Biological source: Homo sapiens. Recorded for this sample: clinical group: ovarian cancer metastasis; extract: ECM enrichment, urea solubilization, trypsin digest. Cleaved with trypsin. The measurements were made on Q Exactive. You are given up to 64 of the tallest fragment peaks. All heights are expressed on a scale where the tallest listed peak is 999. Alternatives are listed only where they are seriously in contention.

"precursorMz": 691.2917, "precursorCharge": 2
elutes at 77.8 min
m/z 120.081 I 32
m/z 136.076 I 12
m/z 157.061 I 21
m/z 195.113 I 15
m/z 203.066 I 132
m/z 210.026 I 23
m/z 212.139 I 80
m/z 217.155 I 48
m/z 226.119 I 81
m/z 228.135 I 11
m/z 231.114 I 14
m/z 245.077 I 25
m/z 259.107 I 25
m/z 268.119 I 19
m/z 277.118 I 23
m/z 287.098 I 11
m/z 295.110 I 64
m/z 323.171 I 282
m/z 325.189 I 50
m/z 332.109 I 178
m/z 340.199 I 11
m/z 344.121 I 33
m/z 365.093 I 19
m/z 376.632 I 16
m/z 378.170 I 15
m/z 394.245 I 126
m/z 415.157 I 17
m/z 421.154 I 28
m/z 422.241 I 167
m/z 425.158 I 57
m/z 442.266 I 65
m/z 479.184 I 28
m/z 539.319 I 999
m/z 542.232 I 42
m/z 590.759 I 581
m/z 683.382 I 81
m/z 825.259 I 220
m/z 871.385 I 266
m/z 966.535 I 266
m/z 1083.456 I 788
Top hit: SDEFGC[Carbamidomethyl]M[Oxidation]PPQVV
Posterior probability: 99%
PTMs: carbamidomethylation on C6 and oxidation on M7 | Molecular formula: C58H88N14O21S2 | Calculated monoisotopic mass: 1380.5690 Da | Precursor error: -0.1 ppm | Matched intensity: 44% | Cleavages seen: 5 of 11 | Measured neutral mass: 1380.569 Da | Order not shown by the fragments: S1-D2, F4-M7, P9-Q10
Assignments: 120.081 -> Imm-F, 203.066 -> b2, 217.155 -> y2, 323.171 -> int. PPQ, 325.189 -> int. PQV, 332.109 -> b3, 365.093 -> int. GC[Carbamidomethyl]M[Oxidation], 422.241 -> int. PPQV, 442.266 -> y4, 539.319 -> y5, 825.259 -> b7-H2O